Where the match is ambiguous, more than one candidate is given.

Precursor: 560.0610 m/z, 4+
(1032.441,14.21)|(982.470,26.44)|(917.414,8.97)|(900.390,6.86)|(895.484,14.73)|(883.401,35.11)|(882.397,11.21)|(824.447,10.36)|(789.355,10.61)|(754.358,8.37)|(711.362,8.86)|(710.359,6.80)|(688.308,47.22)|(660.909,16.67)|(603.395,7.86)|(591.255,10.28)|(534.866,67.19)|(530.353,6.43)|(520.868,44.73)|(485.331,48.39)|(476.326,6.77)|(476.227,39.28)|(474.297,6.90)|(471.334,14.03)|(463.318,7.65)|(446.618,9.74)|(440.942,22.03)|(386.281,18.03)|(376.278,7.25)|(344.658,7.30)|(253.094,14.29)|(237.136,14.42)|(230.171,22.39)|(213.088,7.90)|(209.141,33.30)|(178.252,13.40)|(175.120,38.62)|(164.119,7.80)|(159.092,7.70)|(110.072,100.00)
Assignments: 175.120 y1 +R, 476.227 y3 +WD, 591.255 y4 +D, 688.308 y5 +P, 344.658 y5++, 789.355 y6 +T, 917.414 y7 +Q, 1032.441 y8 +D, 386.281 b3++ +[+229.1629]-LAK[+229.1629], 485.331 b5++ +PT, 534.866 b6++ +V, 603.395 b7++ +H, 660.909 b8++ +D, 440.942 b8+++, 900.390 y7-NH3, 476.326 b5-H2O++, 209.141 int. VH-CO, 213.088 int. PD, 237.136 int. VH, 253.094 int. HD, 110.072 imm(H), 159.092 imm(W), 230.171 cleaved tag
Top candidate: [+229.1629]-LAK[+229.1629]PTVHDQTPDWDR, 99%
PTMs: a TMT 6/10/11-plex tag on the N-terminus and a TMT 6/10/11-plex tag on K3
Chemical formula: C94[13C]8H159N25[15N]2O29
Explained intensity: 70%
Protein match: Ferredoxin (Dhaf_3310, B8G2H8)
Organism: Desulfitobacterium hafniense
Neutral mass: 2236.215 Da
Order not fixed by the main ion series: L1-K3, P4-T5, W13-D14

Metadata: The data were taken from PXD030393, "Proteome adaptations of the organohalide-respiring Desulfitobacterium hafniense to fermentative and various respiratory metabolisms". The sample material stems from Desulfitobacterium hafniense DCB-2. The sample: strain: DCB-2; material: cells; extract: OFF-Gel peptide fraction; fraction: 05. Proteins were proteolysed with trypsin. Spectra were recorded on Orbitrap Fusion Lumos using HCD fragmentation.